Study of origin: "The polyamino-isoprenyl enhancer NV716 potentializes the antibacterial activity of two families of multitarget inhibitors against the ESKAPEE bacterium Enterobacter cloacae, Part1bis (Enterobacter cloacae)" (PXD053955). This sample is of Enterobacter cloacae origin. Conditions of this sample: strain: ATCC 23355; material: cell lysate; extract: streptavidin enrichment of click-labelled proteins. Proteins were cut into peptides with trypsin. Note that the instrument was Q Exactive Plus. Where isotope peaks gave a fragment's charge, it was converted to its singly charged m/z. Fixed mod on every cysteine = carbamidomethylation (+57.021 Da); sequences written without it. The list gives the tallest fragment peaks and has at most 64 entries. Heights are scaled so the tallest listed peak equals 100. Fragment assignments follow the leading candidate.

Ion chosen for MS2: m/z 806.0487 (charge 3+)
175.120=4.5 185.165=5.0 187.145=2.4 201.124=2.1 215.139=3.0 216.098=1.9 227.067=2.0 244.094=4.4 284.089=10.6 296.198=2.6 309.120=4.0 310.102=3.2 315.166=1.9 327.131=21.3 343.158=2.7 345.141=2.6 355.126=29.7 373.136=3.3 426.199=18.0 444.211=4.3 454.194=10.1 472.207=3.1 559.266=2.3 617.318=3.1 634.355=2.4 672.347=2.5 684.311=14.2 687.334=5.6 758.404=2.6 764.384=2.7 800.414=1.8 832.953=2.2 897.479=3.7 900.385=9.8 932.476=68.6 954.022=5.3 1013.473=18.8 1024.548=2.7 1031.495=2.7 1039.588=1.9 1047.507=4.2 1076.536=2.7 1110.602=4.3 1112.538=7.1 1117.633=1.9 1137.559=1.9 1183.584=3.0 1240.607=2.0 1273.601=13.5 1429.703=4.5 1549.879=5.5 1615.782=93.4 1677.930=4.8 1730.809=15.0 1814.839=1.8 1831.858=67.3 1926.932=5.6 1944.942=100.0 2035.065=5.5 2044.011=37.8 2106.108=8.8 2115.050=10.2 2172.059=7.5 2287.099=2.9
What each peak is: 175.120 is y(1), 617.318 is y(4), 764.384 is y(5), 932.476 is y(7), 1047.507 is y(8), 1273.601 is y(10), 1429.703 is y(11), 1615.782 is y(12), 1730.809 is y(13), 1831.858 is y(14), 1944.942 is y(15), 2044.011 is y(16), 2115.050 is y(17), 2172.059 is y(18), 2287.099 is y(19), 373.136 is b(4), 472.207 is b(5), 1240.607 is b(11), 1814.839 is y(14)-17, 1926.932 is y(15)-18, 227.067 is b(2)-18, 284.089 is b(3)-18, 355.126 is b(4)-18, 454.194 is b(5)-18, 345.141 is a(4), 444.211 is a(5), 187.145 is internal IT-28, 215.139 is internal IT, 244.094 is internal N(deam)GA, 559.266 is internal TDWR
Ranking:
1. EN(deam)GAVITDWRPEDPAFWQQR	80%